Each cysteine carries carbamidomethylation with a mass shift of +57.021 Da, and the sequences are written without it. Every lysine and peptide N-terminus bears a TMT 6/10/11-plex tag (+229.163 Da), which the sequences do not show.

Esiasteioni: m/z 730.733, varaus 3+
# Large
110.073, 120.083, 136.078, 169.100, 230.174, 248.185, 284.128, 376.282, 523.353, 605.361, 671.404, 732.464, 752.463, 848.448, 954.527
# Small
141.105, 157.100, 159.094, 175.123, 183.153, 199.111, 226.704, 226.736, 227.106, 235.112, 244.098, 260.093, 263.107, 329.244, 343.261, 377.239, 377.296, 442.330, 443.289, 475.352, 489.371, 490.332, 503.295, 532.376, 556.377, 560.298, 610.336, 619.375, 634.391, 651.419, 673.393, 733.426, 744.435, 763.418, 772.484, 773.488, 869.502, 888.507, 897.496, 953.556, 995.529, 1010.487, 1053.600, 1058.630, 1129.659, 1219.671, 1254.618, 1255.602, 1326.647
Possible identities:
1. FLDQDFSGDALTQFK (prob. 99%)
Mods: only the fixed ones
Molecular formula: C95[13C]8H154N20[15N]2O30
Measured neutral mass: 2189.177 Da
Order not fixed by the main ion series: S7-D9, A10-L11
Fragment ions:
* 376.282 = y1
* 523.353 = y2
* 651.419 = y3
* 752.463 = y4
* 377.239 = b1
* 490.332 = b2
* 605.361 = b3
* 733.426 = b4
* 848.448 = b5
* 995.529 = b6
* 1254.618 = b9
* 634.391 = y3-NH3
* 244.098 = int GDA
* 260.093 = int SGD
* 120.083 = F immonium
* 230.174 = whole tag

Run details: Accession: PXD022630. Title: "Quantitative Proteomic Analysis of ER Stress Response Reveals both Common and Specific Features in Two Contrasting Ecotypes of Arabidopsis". Taxon: Arabidopsis thaliana. Recorded for this sample: material: whole seedlings. Cleaved with trypsin. Mass spectrometer Q Exactive, fragmentation HCD.